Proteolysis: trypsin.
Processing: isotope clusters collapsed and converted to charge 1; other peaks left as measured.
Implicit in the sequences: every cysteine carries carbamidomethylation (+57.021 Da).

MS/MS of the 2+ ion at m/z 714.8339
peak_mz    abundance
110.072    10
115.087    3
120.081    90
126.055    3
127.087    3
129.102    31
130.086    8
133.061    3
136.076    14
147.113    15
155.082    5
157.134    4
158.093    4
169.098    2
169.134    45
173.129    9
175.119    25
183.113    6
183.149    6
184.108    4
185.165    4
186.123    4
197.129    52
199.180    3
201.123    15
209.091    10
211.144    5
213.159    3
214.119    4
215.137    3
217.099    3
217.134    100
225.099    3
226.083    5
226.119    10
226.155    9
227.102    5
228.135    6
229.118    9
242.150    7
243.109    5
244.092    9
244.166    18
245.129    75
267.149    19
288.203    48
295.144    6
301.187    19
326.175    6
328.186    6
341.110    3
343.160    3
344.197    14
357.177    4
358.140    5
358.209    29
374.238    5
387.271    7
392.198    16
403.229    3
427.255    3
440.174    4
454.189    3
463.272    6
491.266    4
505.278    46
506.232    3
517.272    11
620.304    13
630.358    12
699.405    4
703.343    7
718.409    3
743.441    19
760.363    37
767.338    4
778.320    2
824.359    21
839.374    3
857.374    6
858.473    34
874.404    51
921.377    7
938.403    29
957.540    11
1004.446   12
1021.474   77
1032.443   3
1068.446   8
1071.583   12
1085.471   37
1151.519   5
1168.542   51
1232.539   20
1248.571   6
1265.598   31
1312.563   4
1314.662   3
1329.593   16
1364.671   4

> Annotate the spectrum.
147.113 (y1 +K); 244.166 (y2 +P); 301.187 (y3 +G); 358.209 (y4 +G); 505.278 (y5 +F); 620.304 (y6 +D); 767.338 (y7 +M(ox)); 824.359 (y8 +G); 938.403 (y9 +N); 1085.471 (y10 +F); 1232.539 (y11 +F); 1329.593 (y12 +P); 197.129 (b2 +VP); 344.197 (b3 +F); 491.266 (b4 +F); 129.102 (y1-H2O); 130.086 (y1-NH3); 226.155 (y2-H2O); 703.343 (y7-CH4SO); 760.363 (y8-CH4SO); 874.404 (y9-CH4SO); 921.377 (y9-NH3); 1021.474 (y10-CH4SO); 1068.446 (y10-NH3); 1168.542 (y11-CH4SO); 1265.598 (y12-CH4SO); 1312.563 (y12-NH3); 169.134 (a2); 463.272 (a4); 392.198 (int PFF); 120.081 (immonium F)

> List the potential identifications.
1) VPFFNGM(ox)DFGGPK | near certain

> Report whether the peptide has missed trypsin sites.
No, none.

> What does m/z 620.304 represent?
m/z 620.304 is labelled y6, which refers to the last 6 residues (DFGGPK), charge 1+.

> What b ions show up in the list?
b2, b3 and b4.